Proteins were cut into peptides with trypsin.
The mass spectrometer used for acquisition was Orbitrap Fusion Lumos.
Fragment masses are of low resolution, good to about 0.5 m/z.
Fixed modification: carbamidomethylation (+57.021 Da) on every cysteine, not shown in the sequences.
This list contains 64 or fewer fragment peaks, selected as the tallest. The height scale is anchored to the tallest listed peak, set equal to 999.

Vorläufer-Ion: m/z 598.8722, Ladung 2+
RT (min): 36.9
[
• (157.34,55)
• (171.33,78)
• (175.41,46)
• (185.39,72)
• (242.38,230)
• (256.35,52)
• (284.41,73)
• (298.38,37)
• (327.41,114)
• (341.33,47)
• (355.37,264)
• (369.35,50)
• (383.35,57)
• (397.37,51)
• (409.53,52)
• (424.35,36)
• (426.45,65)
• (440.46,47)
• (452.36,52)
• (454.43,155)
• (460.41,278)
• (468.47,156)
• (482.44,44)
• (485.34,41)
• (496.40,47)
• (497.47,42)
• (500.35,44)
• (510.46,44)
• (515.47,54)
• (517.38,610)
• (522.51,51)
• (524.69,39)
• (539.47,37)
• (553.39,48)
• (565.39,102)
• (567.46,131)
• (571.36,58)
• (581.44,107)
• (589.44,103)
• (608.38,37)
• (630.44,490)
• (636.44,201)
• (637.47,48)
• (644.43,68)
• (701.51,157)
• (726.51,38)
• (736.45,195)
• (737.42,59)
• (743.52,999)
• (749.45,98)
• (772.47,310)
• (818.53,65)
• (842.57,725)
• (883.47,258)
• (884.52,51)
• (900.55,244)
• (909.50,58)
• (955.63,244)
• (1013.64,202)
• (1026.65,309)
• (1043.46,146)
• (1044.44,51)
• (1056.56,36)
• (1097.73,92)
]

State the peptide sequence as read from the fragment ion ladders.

Precursor at m/z 598.8722 and 2+, hence neutral mass 1195.730 Da.

y series, read from the C-terminus, beginning at water plus a proton (19.018):
y 460.41: +441.39 = an unresolved gap
y 517.38: +56.97 = G
y 630.44: +113.06 = L/I
y 743.52: +113.08 = L/I
y 842.57: +99.05 = V
y 955.63: +113.06 = L/I
y 1026.65: +71.02 = A
y 1097.73: +71.08 = A
Whole peptide (MH+) minus the last y ion: 99.01 = V

b ladder as read from the N-terminus, with a proton (1.007) as the base:
b2 171.33: +170.32 = a gap that may be A + V, or G + L/I (this step gives no order)
b3 242.38: +71.05 = A
b4 355.37: +112.99 = L/I
b5 454.43: +99.06 = V
b6 567.46: +113.03 = L/I

What the steps support is VAALVLLG<441.39>; they leave the rest open. L = Leu or Ile.

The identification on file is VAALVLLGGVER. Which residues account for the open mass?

- GVER: calculated 441.234, observed 441.39
The peptide's calculated mass is 1195.729 Da.

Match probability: 0.99
Matched peaks: 171.33 b2, 242.38 b3, 327.41 a4, 355.37 b4, 426.45 a5, 454.43 b5, 460.41 y4, 500.35 y5-NH3, 517.38 y5, 539.47 a6, 567.46 b6, 630.44 y6, 726.51 y7-NH3, 743.52 y7, 842.57 y8, 955.63 y9, 1026.65 y10, 1097.73 y11